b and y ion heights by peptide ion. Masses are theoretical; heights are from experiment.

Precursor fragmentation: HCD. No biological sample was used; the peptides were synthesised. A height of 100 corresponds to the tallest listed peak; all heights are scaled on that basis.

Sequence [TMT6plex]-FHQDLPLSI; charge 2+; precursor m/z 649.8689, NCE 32
132.102 2 y1+
219.134 14 y2+
332.218 2 y3+
377.239 3 b1+
379.195 83 b4++
429.271 31 y4+
435.737 100 b5++
484.264 82 b6++
514.298 11 b2+
540.806 13 b7++
542.355 2 y5+
584.322 6 b8++
642.356 5 b3+
757.383 49 b4+
870.467 68 b5+
1080.604 4 b7+

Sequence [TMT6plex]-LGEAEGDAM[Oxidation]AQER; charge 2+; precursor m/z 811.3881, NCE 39
175.119 84 y1+
304.162 11 y2+
343.254 65 b1+
400.276 27 b2+
432.220 11 y3+
503.257 28 y4+
529.318 66 b3+
600.355 35 b4+
721.330 15 y6+
729.398 38 b5+
786.419 11 b6+
893.378 3 y8+
901.446 100 b7+
972.484 34 b8+
1093.458 1 y10+
1119.519 4 b9+
1190.556 3 b10+
1279.522 3 y12+
1447.657 3 b12+

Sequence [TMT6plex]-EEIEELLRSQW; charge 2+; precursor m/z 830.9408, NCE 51
205.097 12 y1+
359.213 51 b1+
488.255 100 b2+
576.289 3 y4+
601.339 44 b3+
689.373 2 y5+
730.382 65 b4+
802.457 2 y6+
859.425 44 b5+
931.500 1 y7+
972.509 4 b6+
1302.669 1 y10+